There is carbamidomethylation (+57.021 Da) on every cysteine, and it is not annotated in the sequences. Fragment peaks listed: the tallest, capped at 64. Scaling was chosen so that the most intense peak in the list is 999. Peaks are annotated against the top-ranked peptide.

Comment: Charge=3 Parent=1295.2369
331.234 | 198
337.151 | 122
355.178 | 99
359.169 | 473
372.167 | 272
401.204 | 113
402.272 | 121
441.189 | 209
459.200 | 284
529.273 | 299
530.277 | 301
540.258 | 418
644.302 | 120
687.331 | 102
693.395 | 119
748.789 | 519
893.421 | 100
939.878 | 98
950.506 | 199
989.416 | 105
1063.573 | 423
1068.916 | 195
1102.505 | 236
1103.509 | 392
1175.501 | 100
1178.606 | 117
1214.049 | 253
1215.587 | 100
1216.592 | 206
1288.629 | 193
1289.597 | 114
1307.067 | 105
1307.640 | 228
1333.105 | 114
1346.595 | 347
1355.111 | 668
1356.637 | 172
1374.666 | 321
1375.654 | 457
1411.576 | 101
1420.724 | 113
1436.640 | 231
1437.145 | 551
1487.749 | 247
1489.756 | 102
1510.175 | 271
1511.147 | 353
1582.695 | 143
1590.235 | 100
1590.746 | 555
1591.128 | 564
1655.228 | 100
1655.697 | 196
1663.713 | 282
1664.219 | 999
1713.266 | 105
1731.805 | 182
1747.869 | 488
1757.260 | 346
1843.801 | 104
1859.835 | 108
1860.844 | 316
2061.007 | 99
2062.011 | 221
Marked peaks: 331.234 is y3 +ALK; 402.272 is y4 +A; 693.395 is y6 +QY; 950.506 is y8 +QE; 1063.573 is y9 +L; 1178.606 is y10 +D; 1307.640 is y11 +E; 1420.724 is y12 +L; 1747.869 is y15 +PTE; 1355.111 is y23++; 1436.640 is y24++ +Y; 1510.175 is y25++ +F; 1663.713 is y27++ +FC; 1713.266 is y28++ +V; 372.167 is b3 +GQW; 459.200 is b4 +S; 1175.501 is b9; 1346.595 is y23-NH3++; 1655.228 is y27-NH3++; 441.189 is b4-H2O; 540.258 is b5-H2O; 687.331 is b6-H2O; 1437.145 is y24++ iso1; 1664.219 is y27++ iso1
Leading candidate: GQWSVFCFYPADFSFVCPTELEDLQEQYAALK plus a calcium ion in place of two protons (+37.947 Da), site not determined, probability 0.40; else another sequence or form, probability 0.60
Observed mass: 3882.689 Da

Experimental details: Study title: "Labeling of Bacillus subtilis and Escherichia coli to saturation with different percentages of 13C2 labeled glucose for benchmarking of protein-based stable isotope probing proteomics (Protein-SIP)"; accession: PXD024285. Species listed for the study: Escherichia coli and Bacillus subtilis subsp. subtilis 6051-HGW. Experimental condition: strain: ATCC 6051; material: cells; medium: Bacillus minimal medium with glucose; treatment: glucose-2-13C labeling; dose: 0% 13C2 glucose (natural abundance). Proteins were proteolysed with trypsin. Spectra from Q Exactive Plus, fragmentation method HCD.